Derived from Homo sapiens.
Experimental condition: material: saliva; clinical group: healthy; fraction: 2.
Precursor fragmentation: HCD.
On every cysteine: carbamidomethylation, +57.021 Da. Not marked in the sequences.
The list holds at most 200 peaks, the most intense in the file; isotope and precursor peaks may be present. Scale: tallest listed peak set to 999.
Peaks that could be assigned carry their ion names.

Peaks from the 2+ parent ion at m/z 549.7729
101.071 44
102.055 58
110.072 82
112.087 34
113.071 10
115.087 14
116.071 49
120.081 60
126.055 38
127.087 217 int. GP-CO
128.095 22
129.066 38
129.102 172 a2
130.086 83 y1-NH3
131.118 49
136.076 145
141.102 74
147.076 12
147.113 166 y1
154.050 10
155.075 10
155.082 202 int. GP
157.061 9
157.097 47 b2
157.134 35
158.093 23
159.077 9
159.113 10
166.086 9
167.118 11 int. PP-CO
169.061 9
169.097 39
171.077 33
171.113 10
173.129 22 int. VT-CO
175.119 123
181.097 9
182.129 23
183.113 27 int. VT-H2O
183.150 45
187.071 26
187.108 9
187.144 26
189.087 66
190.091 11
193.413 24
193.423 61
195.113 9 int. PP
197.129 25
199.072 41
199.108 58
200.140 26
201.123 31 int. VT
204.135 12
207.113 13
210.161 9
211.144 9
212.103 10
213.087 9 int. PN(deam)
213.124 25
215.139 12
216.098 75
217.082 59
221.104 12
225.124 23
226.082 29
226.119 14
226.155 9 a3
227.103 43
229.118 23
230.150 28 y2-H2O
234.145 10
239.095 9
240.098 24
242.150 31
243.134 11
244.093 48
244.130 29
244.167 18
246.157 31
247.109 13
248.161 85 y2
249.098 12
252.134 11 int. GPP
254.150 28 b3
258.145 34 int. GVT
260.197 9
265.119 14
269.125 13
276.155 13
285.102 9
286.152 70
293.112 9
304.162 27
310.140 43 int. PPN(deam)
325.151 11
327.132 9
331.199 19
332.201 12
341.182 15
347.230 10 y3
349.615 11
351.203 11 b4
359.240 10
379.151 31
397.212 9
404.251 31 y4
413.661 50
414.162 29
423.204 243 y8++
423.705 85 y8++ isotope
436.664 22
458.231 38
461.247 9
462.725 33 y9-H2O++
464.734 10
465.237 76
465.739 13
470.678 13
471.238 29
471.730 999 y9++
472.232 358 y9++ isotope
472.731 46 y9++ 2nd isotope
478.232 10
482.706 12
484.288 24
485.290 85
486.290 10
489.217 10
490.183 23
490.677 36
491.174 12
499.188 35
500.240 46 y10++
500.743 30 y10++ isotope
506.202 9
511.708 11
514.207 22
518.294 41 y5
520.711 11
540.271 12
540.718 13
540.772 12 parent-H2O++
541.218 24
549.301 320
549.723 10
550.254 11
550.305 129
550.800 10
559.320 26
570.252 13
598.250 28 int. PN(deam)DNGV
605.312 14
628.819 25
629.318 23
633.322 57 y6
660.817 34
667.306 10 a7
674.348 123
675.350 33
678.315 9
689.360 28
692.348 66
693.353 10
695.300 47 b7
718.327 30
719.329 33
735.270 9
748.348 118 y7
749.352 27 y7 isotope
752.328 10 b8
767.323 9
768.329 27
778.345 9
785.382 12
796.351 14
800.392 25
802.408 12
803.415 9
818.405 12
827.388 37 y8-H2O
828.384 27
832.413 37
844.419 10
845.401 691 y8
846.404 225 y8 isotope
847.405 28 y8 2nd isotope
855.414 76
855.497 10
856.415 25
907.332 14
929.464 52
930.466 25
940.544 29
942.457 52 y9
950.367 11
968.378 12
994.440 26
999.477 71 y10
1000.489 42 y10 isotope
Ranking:
- VGPPN(deam)DNGVTK - 0.98
Molecular formula: C46H75N13O18; Precursor error: -3.7 ppm; Explained intensity: 51%; Order not fixed by the main ion series: none